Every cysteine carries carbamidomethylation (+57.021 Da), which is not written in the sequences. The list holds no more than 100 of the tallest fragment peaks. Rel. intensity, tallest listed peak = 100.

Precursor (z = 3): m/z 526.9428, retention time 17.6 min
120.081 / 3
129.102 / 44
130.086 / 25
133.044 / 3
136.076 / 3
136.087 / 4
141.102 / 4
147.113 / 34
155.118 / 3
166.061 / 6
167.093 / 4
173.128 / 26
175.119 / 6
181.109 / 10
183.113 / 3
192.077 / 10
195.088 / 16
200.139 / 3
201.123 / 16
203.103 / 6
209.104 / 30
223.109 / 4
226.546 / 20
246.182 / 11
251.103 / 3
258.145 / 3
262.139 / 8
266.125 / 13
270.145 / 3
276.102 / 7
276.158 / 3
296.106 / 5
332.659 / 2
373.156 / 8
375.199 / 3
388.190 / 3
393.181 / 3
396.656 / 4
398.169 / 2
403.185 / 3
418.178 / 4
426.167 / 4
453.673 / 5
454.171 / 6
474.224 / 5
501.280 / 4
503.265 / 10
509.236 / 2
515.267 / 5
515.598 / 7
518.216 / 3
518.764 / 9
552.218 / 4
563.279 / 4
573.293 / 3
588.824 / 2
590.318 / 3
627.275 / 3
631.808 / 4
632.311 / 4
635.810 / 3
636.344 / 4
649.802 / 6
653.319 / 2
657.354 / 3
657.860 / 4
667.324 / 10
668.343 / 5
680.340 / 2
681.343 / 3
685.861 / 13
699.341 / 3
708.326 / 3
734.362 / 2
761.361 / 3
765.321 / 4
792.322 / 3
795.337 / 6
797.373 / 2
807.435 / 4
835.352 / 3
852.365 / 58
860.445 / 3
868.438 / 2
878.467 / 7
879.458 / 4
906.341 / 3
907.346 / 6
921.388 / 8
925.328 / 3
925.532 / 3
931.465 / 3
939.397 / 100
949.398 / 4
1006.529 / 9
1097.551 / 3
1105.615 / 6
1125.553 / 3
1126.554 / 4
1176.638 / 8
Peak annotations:
* 120.081 = imm F
* 129.102 = y1-H2O+
* 130.086 = y1-NH3+
* 147.113 = y1+
* 181.109 = a2+
* 209.104 = b2+
* 246.182 = y2+
* 266.125 = b3+
* 403.185 = b4+
* 474.224 = b5+
* 503.265 = y13+++
* 573.293 = b6+
* 588.824 = y10++
* 657.354 = y11++
* 657.860 = y11++ isotope
* 667.324 = b12++
* 685.861 = y12++
* 807.435 = y6+
* 878.467 = y7+
* 1006.529 = y8+
* 1105.615 = y9+
* 1176.638 = y10+
Call: AHGHAVQAFREEVK
Conf.: very strong
PTMs: none
Formula: C69H107N23O20
Theoretical neutral mass: 1577.8063 Da
Precursor mass error: +0.2 ppm
Share of listed intensity explained: 33%
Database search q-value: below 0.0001
Species: Fervidobacterium pennivorans
Order not fixed by the main ion series: F9-E12

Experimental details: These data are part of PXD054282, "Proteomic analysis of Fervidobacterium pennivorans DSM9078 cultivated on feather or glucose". Sample species: Fervidobacterium pennivorans DSM 9078. Conditions of this sample: strain: DSM 9078; genome: CP003260. Enzymatic digestion was performed using trypsin. Mass spectrometer used: Orbitrap Exploris 480.